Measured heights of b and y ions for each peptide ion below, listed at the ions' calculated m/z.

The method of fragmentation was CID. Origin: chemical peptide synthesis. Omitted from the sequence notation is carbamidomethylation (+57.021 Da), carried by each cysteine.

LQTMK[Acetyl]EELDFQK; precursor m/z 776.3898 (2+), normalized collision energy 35
242.150 / 11.0% (b2)
275.171 / 4.0% (y2)
343.198 / 7.0% (b3)
387.197 / 2.0% (b6 2+)
422.240 / 19.0% (y3)
474.238 / 3.0% (b4)
537.267 / 45.0% (y4)
539.774 / 3.0% (y8 2+)
639.308 / 1.0% (b10 2+)
644.344 / 11.0% (b5)
650.351 / 17.0% (y5)
655.818 / 14.0% (y10 2+)
703.337 / 1.0% (b11 2+)
719.848 / 8.0% (y11 2+)
902.429 / 11.0% (b7)
908.436 / 43.0% (y7)
1015.513 / 21.0% (b8)
1078.542 / 44.0% (y8)
1130.540 / 19.0% (b9)
1209.582 / 22.0% (y9)
1277.608 / 10.0% (b10)
1310.630 / 100.0% (y10)
1405.667 / 16.0% (b11)

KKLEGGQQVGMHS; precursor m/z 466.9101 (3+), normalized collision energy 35
243.109 / 12.2% (y2)
257.197 / 2.7% (b2)
265.623 / 4.1% (y5 2+)
307.187 / 4.1% (b6 2+)
329.652 / 8.1% (y6 2+)
370.281 / 5.4% (b3)
371.216 / 25.7% (b7 2+)
374.149 / 5.4% (y3)
393.682 / 2.7% (y7 2+)
422.193 / 4.1% (y8 2+)
431.171 / 100.0% (y4)
435.246 / 41.9% (b8 2+)
450.703 / 12.2% (y9 2+)
484.780 / 41.9% (b9 2+)
499.324 / 10.8% (b4)
513.291 / 6.8% (b10 2+)
515.225 / 2.7% (y10 2+)
530.239 / 63.5% (y5)
556.345 / 4.1% (b5)
571.767 / 5.4% (y11 2+)
578.811 / 17.6% (b11 2+)
613.367 / 5.4% (b6)
635.814 / 16.2% (y12 2+)
647.340 / 17.6% (b12 2+)
658.298 / 20.3% (y6)
741.425 / 10.8% (b7)
869.484 / 4.1% (b8)
900.399 / 1.4% (y9)

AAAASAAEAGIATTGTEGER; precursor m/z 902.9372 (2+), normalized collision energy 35
304.162 / 1.0% (y2)
361.183 / 8.0% (y3)
372.188 / 1.0% (b5)
443.225 / 3.0% (b6)
490.226 / 7.0% (y4)
514.262 / 4.0% (b7)
591.273 / 13.0% (y5)
643.305 / 13.0% (b8)
648.295 / 54.0% (y6)
714.342 / 24.0% (b9)
749.342 / 37.0% (y7)
760.863 / 1.0% (y16 2+)
771.363 / 19.0% (b10)
796.382 / 1.0% (y17 2+)
850.390 / 67.0% (y8)
867.419 / 3.0% (y19 2+)
884.447 / 96.0% (b11)
921.427 / 100.0% (y9)
955.484 / 38.0% (b12)
1034.511 / 21.0% (y10)
1056.532 / 20.0% (b13)
1091.533 / 66.0% (y11)
1157.580 / 12.0% (b14)
1162.570 / 32.0% (y12)
1214.601 / 3.0% (b15)
1291.612 / 15.0% (y13)
1315.649 / 7.0% (b16)
1362.650 / 10.0% (y14)
1433.687 / 3.0% (y15)
1444.691 / 7.0% (b17)
1501.713 / 1.0% (b18)
1520.719 / 2.0% (y16)
1630.755 / 6.0% (b19)

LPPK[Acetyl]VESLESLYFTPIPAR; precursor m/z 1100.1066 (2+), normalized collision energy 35
343.209 / 7.0% (y3)
478.302 / 3.0% (b4)
553.346 / 23.0% (y5)
577.371 / 8.0% (b5)
654.393 / 26.0% (y6)
706.413 / 7.0% (b6)
793.445 / 4.0% (b7)
801.462 / 21.0% (y7)
906.529 / 11.0% (b8)
964.525 / 34.0% (y8)
995.038 / 11.0% (y17 2+)
1035.572 / 12.0% (b9)
1043.565 / 100.0% (y18 2+)
1077.609 / 10.0% (y9)
1122.604 / 4.0% (b10)
1164.641 / 19.0% (y10)
1235.688 / 11.0% (b11)
1293.684 / 24.0% (y11)
1398.751 / 8.0% (b12)
1406.768 / 8.0% (y12)
1493.800 / 14.0% (y13)
1545.820 / 10.0% (b13)
1622.842 / 17.0% (y14)
1646.868 / 7.0% (b14)
1721.911 / 8.0% (y15)
1857.004 / 5.0% (b16)
1989.069 / 11.0% (y17)

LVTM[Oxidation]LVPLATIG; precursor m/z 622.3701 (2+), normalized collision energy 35
290.171 / 1.0% (y3)
361.208 / 1.0% (y4)
571.345 / 82.0% (y6)
574.327 / 5.0% (b5)
670.413 / 4.0% (y7)
673.395 / 100.0% (b6)
883.532 / 3.0% (b8)
954.569 / 5.0% (b9)
1055.617 / 6.0% (b10)

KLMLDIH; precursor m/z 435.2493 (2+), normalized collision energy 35
156.077 / 35.0% (y1)
242.186 / 5.0% (b2)
269.161 / 100.0% (y2)
373.227 / 3.0% (b3)
384.188 / 5.0% (y3)
486.311 / 4.0% (b4)
497.272 / 10.0% (y4)
601.338 / 97.0% (b5)
628.312 / 44.0% (y5)
714.422 / 21.0% (b6)
741.396 / 45.0% (y6)

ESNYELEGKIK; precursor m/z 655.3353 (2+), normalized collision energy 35
217.082 / 2.0% (b2)
260.197 / 17.0% (y2)
331.125 / 14.0% (b3)
388.292 / 4.0% (y3)
445.313 / 47.0% (y4)
490.277 / 11.0% (y8 2+)
494.188 / 9.0% (b4)
525.741 / 2.0% (b9 2+)
547.298 / 57.0% (y9 2+)
574.356 / 58.0% (y5)
582.283 / 10.0% (b10 2+)
590.814 / 68.0% (y10 2+)
623.231 / 23.0% (b5)
687.440 / 79.0% (y6)
736.315 / 6.0% (b6)
816.483 / 100.0% (y7)
865.357 / 8.0% (b7)
922.379 / 3.0% (b8)
979.546 / 39.0% (y8)
1050.474 / 10.0% (b9)
1093.589 / 15.0% (y9)
1163.558 / 24.0% (b10)
1180.621 / 1.0% (y10)

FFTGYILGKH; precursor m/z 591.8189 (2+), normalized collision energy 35
284.172 / 3.0% (y2)
295.144 / 20.0% (b2)
341.193 / 14.0% (y3)
365.716 / 2.0% (y6 2+)
394.227 / 3.0% (y7 2+)
396.192 / 13.0% (b3)
444.751 / 66.0% (y8 2+)
453.213 / 3.0% (b4)
454.277 / 21.0% (y4)
514.284 / 6.0% (b9 2+)
518.285 / 28.0% (y9 2+)
567.361 / 26.0% (y5)
616.277 / 6.0% (b5)
729.361 / 12.0% (b6)
730.425 / 17.0% (y6)
787.446 / 42.0% (y7)
842.445 / 15.0% (b7)
888.494 / 100.0% (y8)
899.466 / 6.0% (b8)
1027.561 / 24.0% (b9)
1035.562 / 3.0% (y9)

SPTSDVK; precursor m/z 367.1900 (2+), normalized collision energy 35
147.113 / 7.0% (y1)
185.092 / 28.0% (b2)
246.181 / 100.0% (y2)
275.148 / 6.0% (y5 2+)
286.140 / 4.0% (b3)
323.674 / 36.0% (y6 2+)
361.208 / 8.0% (y3)
448.240 / 8.0% (y4)
488.199 / 86.0% (b5)
549.288 / 42.0% (y5)
587.267 / 4.0% (b6)
646.341 / 5.0% (y6)

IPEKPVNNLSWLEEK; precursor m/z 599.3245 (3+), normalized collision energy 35
276.155 / 3.1% (y2)
340.187 / 1.5% (b3)
396.200 / 1.5% (y6 2+)
446.748 / 7.7% (b8 2+)
503.290 / 12.3% (b9 2+)
518.282 / 4.6% (y4)
546.806 / 3.1% (b10 2+)
664.403 / 3.1% (b6)
704.361 / 10.8% (y5)
728.893 / 4.6% (y12 2+)
760.909 / 6.2% (b13 2+)
778.446 / 3.1% (b7)
791.393 / 49.2% (y6)
793.415 / 27.7% (y13 2+)
841.941 / 100.0% (y14 2+)
892.489 / 1.5% (b8)
904.477 / 4.6% (y7)

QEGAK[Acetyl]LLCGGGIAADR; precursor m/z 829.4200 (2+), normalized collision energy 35
258.108 / 2.0% (b2)
290.146 / 7.0% (y2)
361.183 / 14.0% (y3)
386.167 / 13.0% (b4)
432.220 / 28.0% (y4)
495.245 / 1.0% (y10 2+)
528.761 / 1.0% (b10 2+)
545.304 / 8.0% (y5)
551.787 / 3.0% (y11 2+)
556.273 / 6.0% (b5)
557.271 / 2.0% (b11 2+)
602.326 / 14.0% (y6)
613.814 / 2.0% (b12 2+)
636.840 / 10.0% (y12 2+)
649.332 / 2.0% (b13 2+)
659.347 / 17.0% (y7)
669.357 / 11.0% (b6)
672.359 / 4.0% (y13 2+)
684.851 / 3.0% (b14 2+)
700.869 / 9.0% (y14 2+)
716.369 / 57.0% (y8)
742.364 / 5.0% (b15 2+)
765.391 / 44.0% (y15 2+)
782.441 / 33.0% (b7)
876.399 / 100.0% (y9)
942.471 / 12.0% (b8)
989.483 / 81.0% (y10)
999.493 / 4.0% (b9)
1056.514 / 3.0% (b10)
1102.567 / 54.0% (y11)
1113.536 / 5.0% (b11)
1226.620 / 14.0% (b12)
1272.673 / 12.0% (y12)
1297.657 / 7.0% (b13)
1343.710 / 2.0% (y13)
1368.694 / 6.0% (b14)
1400.731 / 9.0% (y14)
1483.721 / 7.0% (b15)
1529.774 / 1.0% (y15)

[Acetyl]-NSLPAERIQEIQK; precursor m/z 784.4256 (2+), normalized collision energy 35
244.093 / 9.0% (b2)
275.171 / 7.0% (y2)
357.177 / 6.0% (b3)
388.255 / 17.0% (y3)
454.230 / 3.0% (b4)
457.775 / 3.0% (y7 2+)
517.298 / 11.0% (y4)
525.267 / 1.0% (b5)
590.801 / 5.0% (b10 2+)
606.341 / 78.0% (y10 2+)
645.357 / 6.0% (y5)
654.309 / 2.0% (b6)
662.883 / 12.0% (y11 2+)
706.399 / 16.0% (y12 2+)
758.441 / 9.0% (y6)
810.410 / 10.0% (b7)
914.542 / 17.0% (y7)
923.495 / 16.0% (b8)
1043.584 / 5.0% (y8)
1051.553 / 25.0% (b9)
1114.621 / 7.0% (y9)
1180.596 / 61.0% (b10)
1211.674 / 100.0% (y10)
1293.680 / 61.0% (b11)
1324.758 / 1.0% (y11)
1421.738 / 30.0% (b12)

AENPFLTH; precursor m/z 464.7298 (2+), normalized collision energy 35
156.077 / 3.0% (y1)
201.087 / 44.0% (b2)
257.124 / 5.0% (y2)
307.668 / 4.0% (y5 2+)
315.130 / 28.0% (b3)
364.690 / 71.0% (y6 2+)
370.208 / 7.0% (y3)
412.183 / 2.0% (b4)
429.211 / 5.0% (y7 2+)
517.277 / 5.0% (y4)
559.251 / 3.0% (b5)
614.330 / 94.0% (y5)
672.335 / 4.0% (b6)
728.373 / 100.0% (y6)
773.383 / 1.0% (b7)

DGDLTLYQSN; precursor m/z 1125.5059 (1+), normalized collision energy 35
348.151 / 2.0% (y3)
401.167 / 2.0% (b4)
502.214 / 5.0% (b5)
511.215 / 28.0% (y4)
615.298 / 30.0% (b6)
624.299 / 16.0% (y5)
725.346 / 13.0% (y6)
778.362 / 100.0% (b7)
838.430 / 6.0% (y7)
906.420 / 93.0% (b8)
993.452 / 98.0% (b9)
1010.479 / 4.0% (y9)